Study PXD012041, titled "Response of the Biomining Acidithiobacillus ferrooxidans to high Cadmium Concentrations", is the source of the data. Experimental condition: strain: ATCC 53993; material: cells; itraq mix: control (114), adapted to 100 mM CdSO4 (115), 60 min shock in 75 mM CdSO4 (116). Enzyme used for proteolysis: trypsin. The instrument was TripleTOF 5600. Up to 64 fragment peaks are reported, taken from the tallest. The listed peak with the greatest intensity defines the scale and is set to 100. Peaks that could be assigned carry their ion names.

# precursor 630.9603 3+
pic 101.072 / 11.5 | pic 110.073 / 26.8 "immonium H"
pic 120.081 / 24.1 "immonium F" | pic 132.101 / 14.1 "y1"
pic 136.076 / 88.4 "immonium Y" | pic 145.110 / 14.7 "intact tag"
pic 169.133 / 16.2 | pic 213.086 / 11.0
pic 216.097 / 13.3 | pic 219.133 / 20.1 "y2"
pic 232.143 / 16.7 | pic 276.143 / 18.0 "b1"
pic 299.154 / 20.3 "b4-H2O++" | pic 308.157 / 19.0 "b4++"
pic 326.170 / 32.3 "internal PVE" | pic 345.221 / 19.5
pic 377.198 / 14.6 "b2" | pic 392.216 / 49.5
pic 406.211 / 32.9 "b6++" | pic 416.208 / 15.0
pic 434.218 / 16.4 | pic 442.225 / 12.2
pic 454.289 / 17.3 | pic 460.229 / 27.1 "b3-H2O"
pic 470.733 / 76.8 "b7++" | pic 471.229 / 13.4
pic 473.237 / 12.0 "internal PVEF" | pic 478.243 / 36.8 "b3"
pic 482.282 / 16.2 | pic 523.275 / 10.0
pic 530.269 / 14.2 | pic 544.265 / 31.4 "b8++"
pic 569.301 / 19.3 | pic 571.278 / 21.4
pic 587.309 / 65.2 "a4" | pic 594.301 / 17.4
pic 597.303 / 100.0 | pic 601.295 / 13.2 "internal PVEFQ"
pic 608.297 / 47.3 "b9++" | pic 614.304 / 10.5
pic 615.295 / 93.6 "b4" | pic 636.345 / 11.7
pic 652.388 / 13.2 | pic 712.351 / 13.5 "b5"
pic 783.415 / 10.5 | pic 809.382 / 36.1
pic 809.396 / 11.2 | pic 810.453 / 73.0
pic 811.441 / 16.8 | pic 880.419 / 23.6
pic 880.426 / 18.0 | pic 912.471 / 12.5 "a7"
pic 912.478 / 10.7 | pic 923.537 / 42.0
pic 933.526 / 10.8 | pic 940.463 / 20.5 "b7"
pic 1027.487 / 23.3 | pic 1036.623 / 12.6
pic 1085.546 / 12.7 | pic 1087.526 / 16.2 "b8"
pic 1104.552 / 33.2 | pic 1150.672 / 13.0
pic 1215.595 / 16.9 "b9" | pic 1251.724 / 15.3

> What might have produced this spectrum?
1. [+144.1021]-MTTHPVEFQMYYSL, probability 0.99

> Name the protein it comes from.
Glutamine synthetase (glnA, B7J4K9), residues 458 to 471.

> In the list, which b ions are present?
b1, b2, b3, b4, b5, b6, b7, b8 and b9.

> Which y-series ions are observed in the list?
y1 and y2.